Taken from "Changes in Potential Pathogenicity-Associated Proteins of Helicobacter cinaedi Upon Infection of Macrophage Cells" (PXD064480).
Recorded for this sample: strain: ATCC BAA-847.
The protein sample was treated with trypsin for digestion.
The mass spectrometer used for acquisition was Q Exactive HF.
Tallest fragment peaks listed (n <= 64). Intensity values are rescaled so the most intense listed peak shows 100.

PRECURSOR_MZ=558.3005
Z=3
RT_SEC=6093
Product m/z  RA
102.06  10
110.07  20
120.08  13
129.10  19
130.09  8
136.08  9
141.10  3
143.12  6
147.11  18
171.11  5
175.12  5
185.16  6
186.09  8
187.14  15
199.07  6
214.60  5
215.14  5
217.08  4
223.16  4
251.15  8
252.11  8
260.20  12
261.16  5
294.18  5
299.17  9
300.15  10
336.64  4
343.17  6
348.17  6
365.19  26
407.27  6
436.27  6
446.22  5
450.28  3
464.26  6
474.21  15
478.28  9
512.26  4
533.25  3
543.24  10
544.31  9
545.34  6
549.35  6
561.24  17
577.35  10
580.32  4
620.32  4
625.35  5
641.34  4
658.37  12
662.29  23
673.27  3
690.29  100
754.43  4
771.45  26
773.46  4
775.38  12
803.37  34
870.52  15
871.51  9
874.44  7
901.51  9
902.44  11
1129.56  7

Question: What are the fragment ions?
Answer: 147.11 -> y1 +K, 294.18 -> y2 +F, 407.27 -> y3 +L, 658.37 -> y5 +NH, 771.45 -> y6 +L, 870.52 -> y7 +V, 343.17 -> b3 +RDA, 474.21 -> b4 +M, 561.24 -> b5 +S, 690.29 -> b6 +E, 803.37 -> b7 +I, 902.44 -> b8 +V, 1129.56 -> b10 +LN, 129.10 -> y1-H2O, 130.09 -> y1-NH3, 641.34 -> y5-NH3, 543.24 -> b5-H2O, 336.64 -> b6-H2O++, 446.22 -> a4, 533.25 -> a5, 662.29 -> a6, 775.38 -> a7, 199.07 -> SE-H2O internal, 217.08 -> SE internal, 223.16 -> HL-CO internal, 251.15 -> HL internal, 252.11 -> NH internal, 365.19 -> LNH internal, 464.26 -> VLNH internal, 478.28 -> LNHL internal, 512.26 -> NHLF internal, 102.06 -> immonium E, 110.07 -> immonium H, 120.08 -> immonium F

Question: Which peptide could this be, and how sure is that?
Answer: RDAMSEIVLNHLFK [confident, 99%]